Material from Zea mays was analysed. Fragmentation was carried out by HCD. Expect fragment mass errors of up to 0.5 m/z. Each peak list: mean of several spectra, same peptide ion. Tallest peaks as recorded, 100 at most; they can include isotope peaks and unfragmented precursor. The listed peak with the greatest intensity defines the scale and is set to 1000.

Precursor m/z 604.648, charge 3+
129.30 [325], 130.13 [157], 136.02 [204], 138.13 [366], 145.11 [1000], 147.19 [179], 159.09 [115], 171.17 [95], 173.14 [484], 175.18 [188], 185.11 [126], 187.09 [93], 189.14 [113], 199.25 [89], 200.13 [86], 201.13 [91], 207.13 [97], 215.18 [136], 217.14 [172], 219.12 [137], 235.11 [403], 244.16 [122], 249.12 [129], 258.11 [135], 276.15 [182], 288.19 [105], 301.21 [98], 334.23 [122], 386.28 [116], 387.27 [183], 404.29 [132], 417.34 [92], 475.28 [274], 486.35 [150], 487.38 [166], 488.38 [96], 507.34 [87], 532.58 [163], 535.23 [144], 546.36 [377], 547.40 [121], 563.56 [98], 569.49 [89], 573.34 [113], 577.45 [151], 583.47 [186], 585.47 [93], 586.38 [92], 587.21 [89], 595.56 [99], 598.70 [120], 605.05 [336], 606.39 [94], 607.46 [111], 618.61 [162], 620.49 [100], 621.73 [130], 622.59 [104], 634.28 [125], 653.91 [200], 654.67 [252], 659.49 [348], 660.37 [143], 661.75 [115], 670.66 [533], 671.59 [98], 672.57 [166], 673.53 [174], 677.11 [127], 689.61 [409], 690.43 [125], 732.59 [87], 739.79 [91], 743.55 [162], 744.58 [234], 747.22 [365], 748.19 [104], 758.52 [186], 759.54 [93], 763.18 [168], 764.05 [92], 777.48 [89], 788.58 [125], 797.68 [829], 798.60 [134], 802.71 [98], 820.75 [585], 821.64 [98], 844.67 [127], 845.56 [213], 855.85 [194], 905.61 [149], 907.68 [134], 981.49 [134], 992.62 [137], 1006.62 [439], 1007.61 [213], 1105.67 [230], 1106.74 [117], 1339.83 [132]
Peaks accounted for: 147.19: y1 +K, 276.15: y2 +E, 404.29: y3 +Q, 475.28: y4 +A, 546.36: y5 +A, 659.49: y6 +I, 758.52: y7 +V, 905.61: y8 +F, 1006.62: y9 +T, 1105.67: y10 +V, 1339.83: y12 +PH, 670.66: y12++, 763.18: y14++ +GQ, 820.75: y15++ +D, 173.14: b2 +TA, 288.19: b3 +D, 577.45: b11++, 386.28: y3-H2O, 387.27: y3-NH3, 145.11: a2, 547.40: y5 M+1, 660.37: y6 M+1, 759.54: y7 M+1, 1007.61: y9 M+1, 1106.74: y10 M+1
Candidate sequences:
  TADGQPHVTFVIAAQEK (prob. 99%)
Formula: C80H126N22O26; Calculated mass: 1810.9214 Da; Explained intensity: 36%; Backbone bonds with an ion: 13 of 16